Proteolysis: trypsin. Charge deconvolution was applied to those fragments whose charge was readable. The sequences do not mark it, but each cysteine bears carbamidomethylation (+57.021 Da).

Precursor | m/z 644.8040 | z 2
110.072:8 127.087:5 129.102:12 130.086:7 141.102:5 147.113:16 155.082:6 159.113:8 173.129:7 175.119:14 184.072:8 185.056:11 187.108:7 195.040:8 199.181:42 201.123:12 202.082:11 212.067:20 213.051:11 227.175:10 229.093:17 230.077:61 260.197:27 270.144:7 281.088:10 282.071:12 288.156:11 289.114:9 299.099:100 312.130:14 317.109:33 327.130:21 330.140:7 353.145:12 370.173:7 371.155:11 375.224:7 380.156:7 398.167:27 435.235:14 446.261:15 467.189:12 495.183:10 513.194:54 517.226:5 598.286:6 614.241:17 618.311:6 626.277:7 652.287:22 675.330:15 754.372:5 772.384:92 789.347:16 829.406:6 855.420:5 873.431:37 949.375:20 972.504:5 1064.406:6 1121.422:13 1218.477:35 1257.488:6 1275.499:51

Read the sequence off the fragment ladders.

The precursor ion (m/z 644.8040, charge 2+) has a neutral mass of 1287.593 Da.

The y series is read from the C-terminus and starts from water plus a proton (19.018):
y1 147.113: +128.095 = K
y2 260.197: +113.084 = L/I
y3 375.224: +115.027 = D
y4 446.261: +71.037 = A
y6 618.311: +172.050 = possibly D + G (order not shown)
y7 675.330: +57.019 = G
y8 772.384: +97.054 = P
y9 873.431: +101.047 = T
y10 972.504: +99.073 = V
Between the last y ion and the whole peptide (MH+): 316.10 = residues left unassigned

b series (read from the N-terminus; start 1.007, a proton):
b2 230.077: +229.070 = possibly D + N (order not shown)
b3 317.109: +87.032 = S
b5 517.226: +200.117 = possibly L/I + S, or T + V (order not shown)

These steps get as far as (229.070 Da)SVTPG(172.050 Da)ADLK, leaving the gaps open. L stands for leucine or isoleucine, which have the same mass.

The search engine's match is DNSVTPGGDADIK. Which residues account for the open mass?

The gap of 229.070 is DN, calculated 229.070.
The gap of 172.050 is GD, calculated 172.048.
Its calculated mass is 1287.594 Da, and the precursor gives 1287.593.

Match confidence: very strong, 99%
Annotated peaks:
127.087 → PG-CO internal
129.102 → y1-H2O
130.086 → y1-NH3
147.113 → y1
155.082 → PG internal
159.113 → SV-CO internal
173.129 → VT-CO internal
187.108 → SV internal
201.123 → VT internal
202.082 → a2
212.067 → b2-H2O
213.051 → b2-NH3
230.077 → b2
260.197 → y2
270.144 → SVT-H2O internal
288.156 → SVT internal
289.114 → a3
299.099 → b3-H2O
317.109 → b3
327.130 → PGGD internal
375.224 → y3
398.167 → b4-H2O
446.261 → y4
513.194 → PGGDAD internal
517.226 → b5
618.311 → y6
675.330 → y7
754.372 → y8-H2O
772.384 → y8
855.420 → y9-H2O
873.431 → y9
972.504 → y10